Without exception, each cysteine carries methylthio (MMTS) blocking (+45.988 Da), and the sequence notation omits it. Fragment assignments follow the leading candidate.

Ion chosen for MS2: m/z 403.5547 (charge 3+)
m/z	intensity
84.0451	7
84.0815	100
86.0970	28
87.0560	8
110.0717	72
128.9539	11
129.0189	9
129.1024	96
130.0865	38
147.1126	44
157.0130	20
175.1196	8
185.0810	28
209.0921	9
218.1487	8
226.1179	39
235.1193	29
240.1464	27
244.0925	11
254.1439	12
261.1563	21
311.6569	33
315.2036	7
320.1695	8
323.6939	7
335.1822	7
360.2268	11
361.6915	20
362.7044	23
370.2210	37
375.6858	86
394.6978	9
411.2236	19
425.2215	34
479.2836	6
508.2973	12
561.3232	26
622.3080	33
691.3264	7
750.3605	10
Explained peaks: 84.05 = Q-NH3 immonium, 84.08 = K-NH3 immonium, 87.06 = N immonium, 110.07 = H immonium, 129.10 = y1-H2O, 130.09 = y1-NH3, 147.11 = y1, 244.09 = internal-DQ, 254.14 = b4++, 261.16 = y2, 311.66 = b5++, 360.23 = y3, 370.22 = b3, 375.69 = b6++, 425.22 = b7++, 622.31 = b5, 750.36 = b6
Suggested sequence: RVNHDQVVNK, 99%
Elemental formula: C50H85N19O16 | Theoretical neutral mass: 1207.6422 Da | Intensity explained: 64% | Bond coverage: 7 of 9 | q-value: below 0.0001

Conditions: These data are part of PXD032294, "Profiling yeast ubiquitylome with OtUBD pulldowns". Taxonomy: Saccharomyces cerevisiae. Sample conditions: material: whole cell lysate, affinity pulldown eluate; medium: YPD; time: mid-exponential phase. The proteins were cleaved with trypsin. Run on Q Exactive.